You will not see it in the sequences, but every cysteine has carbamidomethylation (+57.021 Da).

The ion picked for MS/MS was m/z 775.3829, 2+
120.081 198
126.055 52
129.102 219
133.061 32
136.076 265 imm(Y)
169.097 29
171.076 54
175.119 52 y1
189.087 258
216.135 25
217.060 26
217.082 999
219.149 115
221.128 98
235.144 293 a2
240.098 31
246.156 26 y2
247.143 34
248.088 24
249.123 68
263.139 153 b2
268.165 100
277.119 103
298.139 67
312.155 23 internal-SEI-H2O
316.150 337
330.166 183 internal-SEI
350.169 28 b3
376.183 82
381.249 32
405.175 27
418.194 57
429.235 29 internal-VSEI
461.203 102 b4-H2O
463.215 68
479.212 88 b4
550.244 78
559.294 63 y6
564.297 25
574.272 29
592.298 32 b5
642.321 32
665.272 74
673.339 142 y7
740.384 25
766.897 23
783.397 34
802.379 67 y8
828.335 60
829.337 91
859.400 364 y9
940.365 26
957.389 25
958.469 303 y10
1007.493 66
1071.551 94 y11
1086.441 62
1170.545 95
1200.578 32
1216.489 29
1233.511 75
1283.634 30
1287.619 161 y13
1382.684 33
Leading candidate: YVSEIVGENGAANAR
Match probability: 0.99
Other candidates: none
Modifications: none
Molecular formula: C65H104N20O24
Share of listed intensity explained: 38%
Residues the ladder does not order: Y1-V2, G10-N13
Looks chimeric with: SEVFEQYDSSKDN (2+), giving 133.061 = y1, 217.082 = b2, 248.088 = y2, 316.150 = b3, 376.183 = y3, 463.215 = b4, 550.244 = y5, 665.272 = y6, 828.335 = y7

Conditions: Source organism: Trichoplax sp. H2. Sample details: material: whole animals. The peptides result from digestion with trypsin. Fragment spectra were generated by HCD and measured on Q Exactive.